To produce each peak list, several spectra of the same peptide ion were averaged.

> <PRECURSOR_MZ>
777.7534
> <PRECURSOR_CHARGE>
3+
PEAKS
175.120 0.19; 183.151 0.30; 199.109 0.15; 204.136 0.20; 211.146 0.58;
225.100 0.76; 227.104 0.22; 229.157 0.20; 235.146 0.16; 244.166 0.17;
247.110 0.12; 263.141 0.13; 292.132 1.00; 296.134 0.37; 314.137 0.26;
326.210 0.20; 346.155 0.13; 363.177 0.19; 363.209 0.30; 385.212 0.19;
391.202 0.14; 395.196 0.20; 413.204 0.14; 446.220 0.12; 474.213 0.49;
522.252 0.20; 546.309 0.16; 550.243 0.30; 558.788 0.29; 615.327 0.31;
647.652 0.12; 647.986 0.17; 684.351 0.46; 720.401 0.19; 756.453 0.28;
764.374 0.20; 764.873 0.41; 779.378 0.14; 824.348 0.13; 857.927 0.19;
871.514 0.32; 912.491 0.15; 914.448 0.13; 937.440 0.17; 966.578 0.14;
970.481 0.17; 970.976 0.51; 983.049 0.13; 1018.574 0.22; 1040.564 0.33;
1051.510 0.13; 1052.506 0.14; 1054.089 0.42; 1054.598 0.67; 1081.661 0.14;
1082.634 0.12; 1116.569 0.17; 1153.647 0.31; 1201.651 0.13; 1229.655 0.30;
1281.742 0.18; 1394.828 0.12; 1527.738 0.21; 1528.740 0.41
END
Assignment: SHAAAQEEILKLSEVFKQFR
Estimated confidence: 0.99
Explained intensity: 26%
Backbone bonds with an ion: 9 of 19
Order not shown by the fragments: S1-H2, A5-I9, S13-V15, F16-F19
Peak labels: 175.120 y1, 225.100 b2, 296.134 b3, 363.209 y5++, 937.440 b9, 983.049 y16++, 1018.574 y17++, 1040.564 y8, 1054.089 y18++, 1054.598 y18++ M+1, 1153.647 y9, 1281.742 y10, 1394.828 y11

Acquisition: Organism(s): Escherichia coli. Fragmentation type: HCD.